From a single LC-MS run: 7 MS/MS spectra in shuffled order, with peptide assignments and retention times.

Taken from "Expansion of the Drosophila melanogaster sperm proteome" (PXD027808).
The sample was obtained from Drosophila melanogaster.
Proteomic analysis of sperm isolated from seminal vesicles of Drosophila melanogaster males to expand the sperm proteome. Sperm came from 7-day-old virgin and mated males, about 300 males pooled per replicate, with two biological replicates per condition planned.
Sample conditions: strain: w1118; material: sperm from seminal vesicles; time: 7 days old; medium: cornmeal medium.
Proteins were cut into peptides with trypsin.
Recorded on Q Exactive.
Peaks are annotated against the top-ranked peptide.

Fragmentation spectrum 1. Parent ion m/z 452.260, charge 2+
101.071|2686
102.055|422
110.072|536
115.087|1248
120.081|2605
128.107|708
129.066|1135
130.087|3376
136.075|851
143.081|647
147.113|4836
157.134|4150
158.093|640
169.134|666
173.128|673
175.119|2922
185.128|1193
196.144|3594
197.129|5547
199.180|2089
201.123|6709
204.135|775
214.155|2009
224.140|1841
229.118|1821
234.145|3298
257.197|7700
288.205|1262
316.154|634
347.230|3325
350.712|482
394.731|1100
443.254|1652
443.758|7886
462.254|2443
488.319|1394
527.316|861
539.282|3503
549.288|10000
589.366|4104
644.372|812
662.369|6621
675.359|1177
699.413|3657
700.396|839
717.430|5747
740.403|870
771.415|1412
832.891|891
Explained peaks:
  147.113 y1 +K
  234.145 y2 +S
  347.230 y3 +L
  462.254 y4 +D
  549.288 y5 +S
  662.369 y6 +I
  130.087 y1-NH3
  224.140 b2-H2O
  539.282 b5-H2O
  101.071 a1
  214.155 a2
  443.254 p-H2O++
Interpretation: QLISDLSK
Certainty: 0.99
Could also be: none
Eluted at 48.2 min

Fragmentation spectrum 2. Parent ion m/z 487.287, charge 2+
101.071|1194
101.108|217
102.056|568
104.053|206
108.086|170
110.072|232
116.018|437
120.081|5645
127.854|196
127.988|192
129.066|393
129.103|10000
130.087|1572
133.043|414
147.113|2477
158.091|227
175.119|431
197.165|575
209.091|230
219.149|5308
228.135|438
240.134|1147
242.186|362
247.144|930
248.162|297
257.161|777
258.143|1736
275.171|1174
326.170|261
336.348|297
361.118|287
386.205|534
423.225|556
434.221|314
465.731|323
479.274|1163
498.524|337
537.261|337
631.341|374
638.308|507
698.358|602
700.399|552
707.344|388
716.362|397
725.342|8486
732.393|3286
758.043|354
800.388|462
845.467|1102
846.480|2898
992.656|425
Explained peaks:
  147.113 y1 +K
  275.171 y2 +Q
  631.341 y5 +EVQ
  732.393 y6 +T
  845.467 y7 +L
  242.186 b2 +KL
  129.103 y1-H2O
  130.087 y1-NH3
  257.161 y2-H2O
  258.143 y2-NH3
  386.205 y3-NH3
  101.108 a1
  101.071 imm Q
  102.056 imm E
Interpretation: KLTEVQQK
Certainty: 0.98
Could also be: none
Eluted at 25.5 min

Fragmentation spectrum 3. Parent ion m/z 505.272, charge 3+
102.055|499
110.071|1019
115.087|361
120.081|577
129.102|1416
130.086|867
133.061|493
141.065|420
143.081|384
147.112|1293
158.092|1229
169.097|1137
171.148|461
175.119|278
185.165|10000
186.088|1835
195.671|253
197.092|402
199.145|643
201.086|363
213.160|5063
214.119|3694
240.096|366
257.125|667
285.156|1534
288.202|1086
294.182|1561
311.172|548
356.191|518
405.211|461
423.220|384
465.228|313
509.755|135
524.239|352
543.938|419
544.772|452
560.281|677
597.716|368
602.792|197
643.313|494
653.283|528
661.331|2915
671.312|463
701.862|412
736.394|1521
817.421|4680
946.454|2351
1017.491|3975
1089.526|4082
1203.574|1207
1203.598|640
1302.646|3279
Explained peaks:
  147.112 y1 +K
  294.182 y2 +F
  423.220 y3 +E
  560.281 y4 +H
  661.331 y5 +T
  817.421 y7 +GV
  946.454 y8 +E
  1017.491 y9 +A
  544.772 y10++ +A
  213.160 b2 +IV
  129.102 y1-H2O
  130.086 y1-NH3
  405.211 y3-H2O
  643.313 y5-H2O
  465.228 y8-NH3++
  736.394 b8-H2O
  1203.598 b12-NH3
  185.165 a2
  115.087 internal-AA-CO
  143.081 internal-AA
  158.092 internal-NA-CO
  171.148 internal-VV-CO
  186.088 internal-NA
  199.145 internal-VV
  201.086 internal-AE
  214.119 internal-VN
  257.125 internal-NAA
  285.156 internal-VNA
  356.191 internal-VNAA
  102.055 imm E
  110.071 imm H
  120.081 imm F
Interpretation: IVVNAAEGVTHEFK
Certainty: 0.99
Could also be: none
Eluted at 54.3 min

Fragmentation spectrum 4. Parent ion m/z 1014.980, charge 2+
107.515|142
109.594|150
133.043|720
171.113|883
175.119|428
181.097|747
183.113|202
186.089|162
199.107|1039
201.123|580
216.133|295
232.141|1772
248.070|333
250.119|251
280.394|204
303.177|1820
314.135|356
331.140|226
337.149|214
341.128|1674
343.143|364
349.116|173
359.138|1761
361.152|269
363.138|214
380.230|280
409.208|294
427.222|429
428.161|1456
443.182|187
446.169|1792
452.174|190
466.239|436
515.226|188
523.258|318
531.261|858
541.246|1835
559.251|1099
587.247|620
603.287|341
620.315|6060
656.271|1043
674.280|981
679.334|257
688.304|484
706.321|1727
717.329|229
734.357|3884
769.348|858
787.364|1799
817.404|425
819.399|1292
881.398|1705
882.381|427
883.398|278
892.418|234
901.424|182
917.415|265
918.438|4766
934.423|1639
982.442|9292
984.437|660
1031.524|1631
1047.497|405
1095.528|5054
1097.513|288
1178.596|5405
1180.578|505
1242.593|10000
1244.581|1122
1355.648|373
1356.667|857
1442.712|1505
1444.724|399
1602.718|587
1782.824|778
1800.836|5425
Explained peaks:
  175.119 y1 +R
  232.141 y2 +G
  303.177 y3 +A
  466.239 y4 +Y
  523.258 y5 +G
  620.315 y6 +P
  734.357 y7 +N
  881.398 y8 +M[Oxidation]
  982.442 y9 +T
  1095.528 y10 +I
  1242.593 y11 +F
  1442.712 y13 +SI
  1602.718 y14 +C[Carbamidomethyl]
  1800.836 y16 +PT
  427.222 b4
  587.247 b5 +C[Carbamidomethyl]
  674.280 b6 +S
  787.364 b7 +I
  934.423 b8 +F
  603.287 y6-NH3
  717.329 y7-NH3
  918.438 y9-CH4SO
  1031.524 y10-CH4SO
  1178.596 y11-CH4SO
  1782.824 y16-H2O
  892.418 y16-NH3++
  409.208 b4-H2O
  656.271 b6-H2O
  769.348 b7-H2O
  201.123 a2
  559.251 a5
  171.113 internal-PT-CO
  181.097 internal-PT-H2O
  199.107 internal-PT
  248.070 internal-C[Carbamidomethyl]S
  314.135 internal-DPT
  341.128 internal-PTC[Carbamidomethyl]-H2O
  343.143 internal-C[Carbamidomethyl]SI-H2O
  349.116 internal-TC[Carbamidomethyl]S
  359.138 internal-PTC[Carbamidomethyl]
  361.152 internal-C[Carbamidomethyl]SI
  446.169 internal-PTC[Carbamidomethyl]S
  706.321 internal-PTC[Carbamidomethyl]SIF
  133.043 imm C(cam)
Interpretation: LDPTC[Carbamidomethyl]SIFITM[Oxidation]NPGYAGR
Certainty: 0.99
Could also be: none
Eluted at 72.2 min

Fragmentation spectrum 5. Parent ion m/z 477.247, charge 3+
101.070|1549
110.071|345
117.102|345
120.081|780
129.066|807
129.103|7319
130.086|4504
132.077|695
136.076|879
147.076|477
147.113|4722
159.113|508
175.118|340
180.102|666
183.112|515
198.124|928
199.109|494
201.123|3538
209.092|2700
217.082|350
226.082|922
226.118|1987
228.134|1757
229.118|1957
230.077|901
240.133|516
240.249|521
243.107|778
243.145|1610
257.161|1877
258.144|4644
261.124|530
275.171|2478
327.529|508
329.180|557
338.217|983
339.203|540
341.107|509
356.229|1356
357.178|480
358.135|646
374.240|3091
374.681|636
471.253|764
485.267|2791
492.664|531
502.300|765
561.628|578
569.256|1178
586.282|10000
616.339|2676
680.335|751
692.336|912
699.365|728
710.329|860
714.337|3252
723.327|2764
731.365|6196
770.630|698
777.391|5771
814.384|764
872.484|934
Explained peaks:
  147.113 y1 +K
  275.171 y2 +Q
  374.240 y3 +V
  502.300 y4 +Q
  616.339 y5 +N
  731.365 y6 +D
  243.145 b2 +NK
  356.229 b3 +L
  471.253 b4 +D
  586.282 b5 +D
  699.365 b6 +L
  814.384 b7 +D
  129.103 y1-H2O
  130.086 y1-NH3
  257.161 y2-H2O
  258.144 y2-NH3
  485.267 y4-NH3
  714.337 y6-NH3
  357.178 y6-H2O++
  226.118 b2-NH3
  338.217 b3-H2O
  339.203 b3-NH3
  569.256 b5-NH3
  201.123 internal-LD-CO
  228.134 internal-QV
  229.118 internal-LD
  230.077 internal-DN
  243.107 internal-NQ
  358.135 internal-DNQ
  101.070 imm Q
Interpretation: NKLDDLDNQVQK
Certainty: 0.99
Could also be: none
Eluted at 45.1 min

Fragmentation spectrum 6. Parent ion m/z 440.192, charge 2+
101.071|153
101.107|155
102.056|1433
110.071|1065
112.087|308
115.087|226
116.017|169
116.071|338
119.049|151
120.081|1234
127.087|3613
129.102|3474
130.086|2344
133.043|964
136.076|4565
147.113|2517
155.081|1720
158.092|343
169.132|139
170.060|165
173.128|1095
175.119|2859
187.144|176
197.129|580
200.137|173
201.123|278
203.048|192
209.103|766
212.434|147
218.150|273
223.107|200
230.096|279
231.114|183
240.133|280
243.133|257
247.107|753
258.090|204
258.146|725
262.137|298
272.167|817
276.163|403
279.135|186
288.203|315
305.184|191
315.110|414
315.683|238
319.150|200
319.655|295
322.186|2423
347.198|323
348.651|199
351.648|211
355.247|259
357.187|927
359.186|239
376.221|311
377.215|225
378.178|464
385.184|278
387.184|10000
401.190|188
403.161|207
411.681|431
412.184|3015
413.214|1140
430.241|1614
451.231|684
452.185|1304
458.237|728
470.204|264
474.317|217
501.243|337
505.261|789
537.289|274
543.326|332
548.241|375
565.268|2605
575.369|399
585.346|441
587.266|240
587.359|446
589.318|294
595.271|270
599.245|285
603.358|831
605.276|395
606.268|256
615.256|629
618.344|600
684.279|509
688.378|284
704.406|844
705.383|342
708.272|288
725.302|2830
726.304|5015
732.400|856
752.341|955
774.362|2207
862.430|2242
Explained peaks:
  175.119 y1 +R
  322.186 y2 +F
  451.231 y3 +E
  565.268 y4 +N
  725.302 y5 +C[Carbamidomethyl]
  411.681 y6++ +P
  155.081 b2 +GP
  315.110 b3 +C[Carbamidomethyl]
  158.092 y1-NH3
  548.241 y4-NH3
  708.272 y5-NH3
  403.161 y6-NH3++
  127.087 a2
  102.056 imm E
  112.087 imm R-NH3
  120.081 imm F
  133.043 imm C(cam)
Interpretation: GPC[Carbamidomethyl]NEFR
Certainty: 0.99
Could also be: none
Another precursor seems to contribute: HAQDYSLEASAK, charge 3, m/z 440.55; its peaks: y1 147.113, b2 209.103, y2 218.150, y4 376.221, b4 452.185, y5 505.261, y6 618.344
Eluted at 34.8 min

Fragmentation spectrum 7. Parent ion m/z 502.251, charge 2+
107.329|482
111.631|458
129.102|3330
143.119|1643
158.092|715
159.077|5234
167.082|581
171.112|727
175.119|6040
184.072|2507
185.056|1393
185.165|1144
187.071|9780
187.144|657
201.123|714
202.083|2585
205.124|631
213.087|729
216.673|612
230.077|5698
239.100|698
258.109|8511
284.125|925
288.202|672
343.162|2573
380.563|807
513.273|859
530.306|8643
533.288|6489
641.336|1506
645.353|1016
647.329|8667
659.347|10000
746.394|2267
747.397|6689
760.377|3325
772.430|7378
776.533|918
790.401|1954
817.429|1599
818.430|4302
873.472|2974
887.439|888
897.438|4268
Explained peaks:
  175.119 y1 +R
  533.288 y4 +PNF
  647.329 y5 +N
  746.394 y6 +V
  817.429 y7 +A
  187.071 b2 +DA
  258.109 b3 +A
  158.092 y1-NH3
  159.077 a2
Interpretation: DAAVNPNFR
Certainty: 0.99
Could also be: none
Another precursor seems to contribute: NDLENQLR, charge 2, m/z 501.25; its peaks: b2 230.077, y2 288.202, b3 343.162, y4 530.306, y5 659.347, y6 772.430
Eluted at 41.7 min